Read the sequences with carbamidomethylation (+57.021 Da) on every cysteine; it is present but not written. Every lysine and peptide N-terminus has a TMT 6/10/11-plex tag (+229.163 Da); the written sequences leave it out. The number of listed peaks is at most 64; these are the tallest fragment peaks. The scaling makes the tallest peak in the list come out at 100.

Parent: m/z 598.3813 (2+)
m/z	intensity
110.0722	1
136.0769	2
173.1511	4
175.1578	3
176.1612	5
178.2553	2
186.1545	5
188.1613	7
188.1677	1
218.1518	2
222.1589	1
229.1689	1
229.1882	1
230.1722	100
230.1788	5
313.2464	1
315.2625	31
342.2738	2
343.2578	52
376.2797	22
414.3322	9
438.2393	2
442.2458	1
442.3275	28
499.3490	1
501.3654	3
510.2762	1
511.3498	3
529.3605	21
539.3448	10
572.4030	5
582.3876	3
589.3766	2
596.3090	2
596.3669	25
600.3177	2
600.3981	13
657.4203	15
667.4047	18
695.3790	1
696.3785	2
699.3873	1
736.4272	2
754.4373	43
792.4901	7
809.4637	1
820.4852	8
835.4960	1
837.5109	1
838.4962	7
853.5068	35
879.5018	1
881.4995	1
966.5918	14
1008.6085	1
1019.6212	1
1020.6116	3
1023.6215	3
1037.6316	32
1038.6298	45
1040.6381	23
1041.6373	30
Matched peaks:
imm(Y)	136.0769
whole tag	230.1722
a1	315.2625
b1	343.2578
y1	376.2797
a2	414.3322
b2	442.3275
a3	501.3654
b3-H2O	511.3498
b3	529.3605
y2	539.3448
a4	572.4030
b4-H2O	582.3876
p-H2O++	589.3766
y3	596.3669
b4	600.3981
b5	657.4203
y4	667.4047
y5-H2O	736.4272
y5	754.4373
a6	792.4901
b6	820.4852
y6-H2O	835.4960
y6	853.5068
Peptide: LVSAGYK, probability 0.99
Molecular formula: C50[13C]8H96N10[15N]2O14 | Calculated mass: 1194.7378 Da | Explained intensity: 68% | Bonds covered: 6 of 6 | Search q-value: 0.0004 | Stretches of unproven order: none

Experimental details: The sample analysed here came from Desulfitobacterium hafniense DCB-2. Sample conditions: strain: DCB-2; material: cells; extract: OFF-Gel peptide fraction; fraction: 12. The proteins were cleaved with trypsin. How were the spectra acquired? On Orbitrap Fusion Lumos, using HCD.